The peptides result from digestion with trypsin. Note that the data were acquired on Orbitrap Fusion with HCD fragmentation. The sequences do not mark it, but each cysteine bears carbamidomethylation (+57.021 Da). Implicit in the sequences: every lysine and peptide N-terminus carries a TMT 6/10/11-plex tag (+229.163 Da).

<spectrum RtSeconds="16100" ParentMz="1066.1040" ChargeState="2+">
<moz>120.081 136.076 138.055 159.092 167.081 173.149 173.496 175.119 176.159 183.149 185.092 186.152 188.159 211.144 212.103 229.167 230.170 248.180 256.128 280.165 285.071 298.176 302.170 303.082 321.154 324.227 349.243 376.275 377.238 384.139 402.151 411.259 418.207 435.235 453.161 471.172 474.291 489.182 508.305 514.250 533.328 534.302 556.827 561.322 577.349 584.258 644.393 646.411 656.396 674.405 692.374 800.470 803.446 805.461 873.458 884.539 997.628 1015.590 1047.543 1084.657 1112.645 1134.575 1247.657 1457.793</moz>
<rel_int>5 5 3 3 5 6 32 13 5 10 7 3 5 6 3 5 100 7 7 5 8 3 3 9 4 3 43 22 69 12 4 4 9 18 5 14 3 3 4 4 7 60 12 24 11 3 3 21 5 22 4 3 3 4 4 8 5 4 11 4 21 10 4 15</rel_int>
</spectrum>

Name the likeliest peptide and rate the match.
FPSLPLLSPSLTDVPYR (very strong, 99%)

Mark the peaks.
cleaved tag 230.170, b1 377.238, y4 534.302, a1 349.243, b3 561.322, b4 674.405, a4 646.411, y3 435.235, y13 1457.793, y1 175.119, y9 1047.543, y10 1134.575, int LP-28 183.149, y3-17 418.207, b6 884.539, a3 533.328, int PS 185.092, int LP 211.144, b4-18 656.396, int PSL-18 280.165, imm. F 120.081, int PS-18 167.081, imm. Y 136.076, b7 997.628, y2-17 321.154, b8 1084.657, int PSLTD 514.250, int SLPL 411.259, y11 1247.657, b2 474.291, int SLT 302.170, int LPL 324.227, int PSL 298.176